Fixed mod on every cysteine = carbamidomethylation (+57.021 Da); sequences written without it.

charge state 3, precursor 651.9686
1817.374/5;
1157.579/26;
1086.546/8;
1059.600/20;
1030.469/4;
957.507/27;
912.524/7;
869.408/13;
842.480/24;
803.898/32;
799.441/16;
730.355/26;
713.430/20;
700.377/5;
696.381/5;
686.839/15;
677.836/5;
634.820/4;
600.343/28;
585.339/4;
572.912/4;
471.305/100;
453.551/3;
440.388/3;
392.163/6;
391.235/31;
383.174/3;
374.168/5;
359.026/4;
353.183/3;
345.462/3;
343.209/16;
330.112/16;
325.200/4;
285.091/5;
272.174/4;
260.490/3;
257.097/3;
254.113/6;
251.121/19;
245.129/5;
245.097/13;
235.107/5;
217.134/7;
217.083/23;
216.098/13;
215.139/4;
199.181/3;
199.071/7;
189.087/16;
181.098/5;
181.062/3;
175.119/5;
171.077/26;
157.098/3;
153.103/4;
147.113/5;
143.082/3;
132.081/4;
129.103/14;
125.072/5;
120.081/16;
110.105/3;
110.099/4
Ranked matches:
  N(deam)TMFSSQAEDELEPARK (prob. 99%)
Molecular formula: C81H128N22O32S
Theoretical neutral mass: 1952.8786 Da
Precursor mass error: +2.8 ppm
Matched intensity: 62%
Cleavages seen: 12 of 16
Precursor neutral mass: 1952.884 Da
Order taken from the database: N1-T2, S6-Q7, P14-R16
Explained peaks:
m/z 471.305: y4
m/z 803.898: y14(2+)
m/z 600.343: y5
m/z 957.507: y8
m/z 1157.579: y10
m/z 730.355: y13(2+)
m/z 842.480: y7
m/z 217.083: b2
m/z 713.430: y6
m/z 120.081: imm F
m/z 189.087: a2
m/z 330.112: b3-H2O
m/z 686.839: y12(2+)
m/z 129.103: y1-H2O
m/z 216.098: int(SQ)
m/z 869.408: y15(2+)
m/z 1086.546: y9
m/z 199.071: b2-H2O
m/z 147.113: y1
m/z 235.107: int(FS)
m/z 374.168: int(SSQA)
m/z 677.836: y12-H2O(2+)
m/z 325.200: int(PAR)
m/z 634.820: y11-NH3(2+)

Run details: The sample material stems from Homo sapiens. Protein cleavage by trypsin. MS/MS fragmentation: HCD.